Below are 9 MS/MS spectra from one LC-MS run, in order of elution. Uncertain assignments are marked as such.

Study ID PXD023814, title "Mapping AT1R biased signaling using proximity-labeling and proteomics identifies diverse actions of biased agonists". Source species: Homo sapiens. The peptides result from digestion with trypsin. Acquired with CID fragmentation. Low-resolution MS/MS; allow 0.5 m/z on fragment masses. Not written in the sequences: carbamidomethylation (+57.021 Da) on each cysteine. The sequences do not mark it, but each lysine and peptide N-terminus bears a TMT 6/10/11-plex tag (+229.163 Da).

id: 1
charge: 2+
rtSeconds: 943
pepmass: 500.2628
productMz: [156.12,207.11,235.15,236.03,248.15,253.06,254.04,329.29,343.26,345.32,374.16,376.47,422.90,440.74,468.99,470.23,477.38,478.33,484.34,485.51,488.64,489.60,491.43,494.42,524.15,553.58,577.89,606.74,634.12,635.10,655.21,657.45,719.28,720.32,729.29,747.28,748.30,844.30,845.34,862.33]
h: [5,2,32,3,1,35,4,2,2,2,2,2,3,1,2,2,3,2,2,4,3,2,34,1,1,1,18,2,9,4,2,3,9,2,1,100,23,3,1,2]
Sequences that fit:
* DMTGLPH	almost certain
Modifications: only the fixed ones; Error: +5.2 ppm; Intensity explained: 77%; Taxon: Homo sapiens; Peptide ends: one end was not made by the enzyme; Stretches of unproven order: D1-G4
Fragment assignments:
747.28 b5+
253.06 y2+
491.43 parent-H2O++
235.15 y2-H2O+
748.30 b5+ isotope
634.12 b4+
719.28 a5+
156.12 y1+
635.10 b4+ isotope
844.30 b6+
845.34 b6+ isotope

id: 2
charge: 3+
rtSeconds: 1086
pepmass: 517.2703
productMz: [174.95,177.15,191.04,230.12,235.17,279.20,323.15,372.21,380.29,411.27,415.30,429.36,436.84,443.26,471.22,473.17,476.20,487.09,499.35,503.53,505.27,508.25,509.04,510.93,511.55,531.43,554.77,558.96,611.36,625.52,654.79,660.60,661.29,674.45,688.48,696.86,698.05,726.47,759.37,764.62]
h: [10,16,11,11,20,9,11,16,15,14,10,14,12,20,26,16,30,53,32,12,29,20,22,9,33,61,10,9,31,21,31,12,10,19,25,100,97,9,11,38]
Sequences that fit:
* AAAPAPVSEAVCR, carrying a sodium ion in place of a proton (+21.982 Da) at an undetermined site	about even
Fragment assignments:
487.09 y4-H2O+
511.55 parent-H2O+++
611.36 b5+
505.27 y4+
688.48 b12++
625.52 y12++
443.26 b3+
372.21 b2+ or y6++
415.30 a3+
174.95 y1+
558.96 b10++

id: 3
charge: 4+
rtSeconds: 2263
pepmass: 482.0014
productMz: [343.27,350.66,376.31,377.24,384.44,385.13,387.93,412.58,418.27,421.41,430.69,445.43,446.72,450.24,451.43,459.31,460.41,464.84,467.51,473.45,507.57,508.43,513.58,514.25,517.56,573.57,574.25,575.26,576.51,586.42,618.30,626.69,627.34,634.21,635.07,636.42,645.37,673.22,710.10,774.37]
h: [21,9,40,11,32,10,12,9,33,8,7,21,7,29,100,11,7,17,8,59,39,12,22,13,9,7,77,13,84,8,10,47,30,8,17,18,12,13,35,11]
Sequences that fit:
* GTADVTHDLQEMK, carrying a sodium ion in place of a proton (+21.982 Da) at an undetermined site	highly likely
Taxon: Homo sapiens
Fragment assignments:
451.43 y9+++
576.51 y7++
574.25 b4+
626.69 y8++
376.31 y1+
710.10 b11++
418.27 y8+++
450.24 y5++
673.22 b5+
575.26 b4+ isotope
514.25 b8++
387.93 b6++
645.37 a5+
459.31 b3+
774.37 b6+
377.24 y1+ isotope
634.21 b10++

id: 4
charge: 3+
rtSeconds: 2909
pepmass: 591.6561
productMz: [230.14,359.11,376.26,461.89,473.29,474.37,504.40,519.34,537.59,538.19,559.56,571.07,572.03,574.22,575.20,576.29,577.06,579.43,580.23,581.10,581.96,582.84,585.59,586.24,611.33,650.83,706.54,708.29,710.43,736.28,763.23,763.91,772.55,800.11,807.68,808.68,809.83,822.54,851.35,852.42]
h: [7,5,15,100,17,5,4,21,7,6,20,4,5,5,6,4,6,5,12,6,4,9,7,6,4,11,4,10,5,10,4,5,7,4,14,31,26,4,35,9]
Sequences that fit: no peptide assigned

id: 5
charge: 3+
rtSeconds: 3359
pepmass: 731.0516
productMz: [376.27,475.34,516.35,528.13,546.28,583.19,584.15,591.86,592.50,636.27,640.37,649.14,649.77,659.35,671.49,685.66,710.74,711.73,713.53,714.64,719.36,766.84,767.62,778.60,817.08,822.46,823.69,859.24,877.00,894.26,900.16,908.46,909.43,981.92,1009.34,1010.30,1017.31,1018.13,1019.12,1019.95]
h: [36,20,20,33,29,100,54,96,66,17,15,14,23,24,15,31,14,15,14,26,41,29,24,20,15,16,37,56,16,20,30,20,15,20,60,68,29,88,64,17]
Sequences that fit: none found

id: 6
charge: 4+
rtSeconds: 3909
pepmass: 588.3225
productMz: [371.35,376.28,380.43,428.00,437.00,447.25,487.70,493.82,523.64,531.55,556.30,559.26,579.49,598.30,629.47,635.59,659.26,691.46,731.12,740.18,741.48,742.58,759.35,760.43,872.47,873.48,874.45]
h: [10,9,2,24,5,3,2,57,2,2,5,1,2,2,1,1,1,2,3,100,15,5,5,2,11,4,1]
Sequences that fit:
* TVELSIPADPANLDSEAK plus a sodium ion in place of a proton (+21.982 Da), site not determined	about even
Fragment assignments:
740.18 y12++
741.48 b5-H2O+
872.47 b6+
376.28 y1+
742.58 b5-H2O+ isotope
759.35 b5+
873.48 b6+ isotope
447.25 y2+
760.43 b5+ isotope

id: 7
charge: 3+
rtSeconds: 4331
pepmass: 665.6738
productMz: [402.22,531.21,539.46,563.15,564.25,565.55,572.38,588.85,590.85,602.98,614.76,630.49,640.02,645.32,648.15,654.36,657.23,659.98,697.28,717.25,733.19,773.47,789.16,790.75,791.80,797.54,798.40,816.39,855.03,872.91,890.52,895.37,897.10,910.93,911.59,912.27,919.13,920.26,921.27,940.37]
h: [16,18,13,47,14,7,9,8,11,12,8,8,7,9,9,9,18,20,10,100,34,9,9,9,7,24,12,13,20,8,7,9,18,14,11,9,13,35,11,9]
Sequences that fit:
* GDEEGVPAVVIDMSGLR + a sodium ion in place of a proton (+21.982 Da) (site open)	highly likely
Taxon: Homo sapiens
Fragment assignments:
717.25 b5+
563.15 y5+
733.19 y14++
797.54 y15++
855.03 y16++
531.21 b3+
402.22 b2+
564.25 y5+ isotope
910.93 b16++
816.39 b6+
895.37 b7-H2O+ or y8-NH3+
773.47 b13-H2O++
912.27 y8+
640.02 y12++

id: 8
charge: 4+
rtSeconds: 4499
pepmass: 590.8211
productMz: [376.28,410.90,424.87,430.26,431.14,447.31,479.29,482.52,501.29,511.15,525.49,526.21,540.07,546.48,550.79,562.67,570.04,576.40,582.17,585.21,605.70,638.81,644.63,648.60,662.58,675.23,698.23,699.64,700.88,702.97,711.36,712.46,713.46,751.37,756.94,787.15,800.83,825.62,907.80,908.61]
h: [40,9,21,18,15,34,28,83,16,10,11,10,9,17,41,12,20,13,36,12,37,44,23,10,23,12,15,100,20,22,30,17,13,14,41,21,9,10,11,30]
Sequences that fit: unidentified

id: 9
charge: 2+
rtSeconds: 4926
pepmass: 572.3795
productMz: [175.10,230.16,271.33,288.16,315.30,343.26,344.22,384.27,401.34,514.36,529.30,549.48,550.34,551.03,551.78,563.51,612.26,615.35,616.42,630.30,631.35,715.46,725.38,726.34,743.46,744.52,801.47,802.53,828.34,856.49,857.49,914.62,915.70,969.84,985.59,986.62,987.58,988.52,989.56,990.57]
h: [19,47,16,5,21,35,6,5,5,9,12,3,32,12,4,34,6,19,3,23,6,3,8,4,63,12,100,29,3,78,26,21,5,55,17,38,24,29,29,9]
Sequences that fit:
* IWTIILR	almost certain
Modifications: only the fixed ones; Error: +5.8 ppm; Intensity explained: 60%; Peptide ends: one end was not made by the enzyme; Stretches of unproven order: none
Fragment assignments:
801.47 y6+
856.49 b5+
743.46 b4+
343.26 b1+
563.51 parent-H2O++
802.53 y6+ isotope
857.49 b5+ isotope
630.30 b3+
315.30 a1+
615.35 y5+
175.10 y1+
744.52 b4+ isotope
529.30 b2+
514.36 y4+
725.38 b4-H2O+
612.26 b3-H2O+
631.35 b3+ isotope
401.34 y3+
288.16 y2+
384.27 y3-NH3+
726.34 b4-H2O+ isotope
715.46 a4+
616.42 y5+ isotope